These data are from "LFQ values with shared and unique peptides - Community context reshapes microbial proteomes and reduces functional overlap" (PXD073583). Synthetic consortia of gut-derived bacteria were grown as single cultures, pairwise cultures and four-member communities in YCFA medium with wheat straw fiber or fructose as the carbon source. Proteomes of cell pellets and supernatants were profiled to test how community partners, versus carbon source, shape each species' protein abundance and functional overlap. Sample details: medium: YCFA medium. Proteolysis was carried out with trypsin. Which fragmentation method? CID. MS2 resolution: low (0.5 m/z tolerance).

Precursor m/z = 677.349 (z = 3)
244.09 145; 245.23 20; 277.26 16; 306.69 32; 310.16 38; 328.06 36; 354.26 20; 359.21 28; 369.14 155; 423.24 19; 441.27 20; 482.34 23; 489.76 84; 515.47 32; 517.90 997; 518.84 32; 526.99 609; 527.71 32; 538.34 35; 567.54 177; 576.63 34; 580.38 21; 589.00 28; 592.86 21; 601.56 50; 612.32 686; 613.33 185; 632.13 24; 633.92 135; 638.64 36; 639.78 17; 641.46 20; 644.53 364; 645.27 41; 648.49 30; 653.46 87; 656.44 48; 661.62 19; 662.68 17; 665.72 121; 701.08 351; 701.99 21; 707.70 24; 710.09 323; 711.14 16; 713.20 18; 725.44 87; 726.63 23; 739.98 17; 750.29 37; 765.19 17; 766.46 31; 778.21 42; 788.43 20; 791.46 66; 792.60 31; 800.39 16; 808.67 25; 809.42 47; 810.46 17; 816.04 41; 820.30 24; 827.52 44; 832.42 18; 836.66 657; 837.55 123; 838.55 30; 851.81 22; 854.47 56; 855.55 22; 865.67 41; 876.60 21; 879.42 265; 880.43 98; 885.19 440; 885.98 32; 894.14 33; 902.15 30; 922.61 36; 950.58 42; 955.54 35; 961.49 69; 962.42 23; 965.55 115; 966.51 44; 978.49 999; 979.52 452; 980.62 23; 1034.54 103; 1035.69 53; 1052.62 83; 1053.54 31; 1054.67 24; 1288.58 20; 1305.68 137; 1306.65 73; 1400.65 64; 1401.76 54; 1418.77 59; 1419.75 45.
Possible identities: {"IPMFNFEVPTELPGVDPK": "firm, 99%"}
Modified residues: none; Theoretical neutral mass: 2029.0231 Da; Share of listed intensity explained: 78%; Cleavages seen: 9 of 17; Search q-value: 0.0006; Taxon: Butyrivibrio fibrisolvens; Observed mass: 2029.025 Da
Marked peaks: y2 at 244.09, y3 at 359.21, y6 at 612.32, y6++ at 306.69, y7 at 725.44, y8 at 854.47, y9 at 955.54, y10 at 1052.62, y10++ at 526.99, b6 at 750.29, b7 at 879.42, b8 at 978.49, b8++ at 489.76, b9++ at 538.34, b10++ at 589.00, b11 at 1305.68, b11++ at 653.46, b12 at 1418.77, b12++ at 710.09, b15++ at 836.66, b16++ at 894.14, y10-H2O at 1034.54, y10-H2O++ at 517.90, y11-H2O++ at 567.54, b8-NH3 at 961.49, b11-NH3 at 1288.58, b11-H2O++ at 644.53, b12-H2O++ at 701.08, b16-H2O++ at 885.19, y6 iso1 at 613.33, y7 iso1 at 726.63, y8 iso1 at 855.55, b7 iso1 at 880.43, b8-NH3 iso1 at 962.42, b8 iso1 at 979.52, y10-H2O iso1 at 1035.69, y10 iso1 at 1053.54, b11 iso1 at 1306.65, b12 iso1 at 1419.75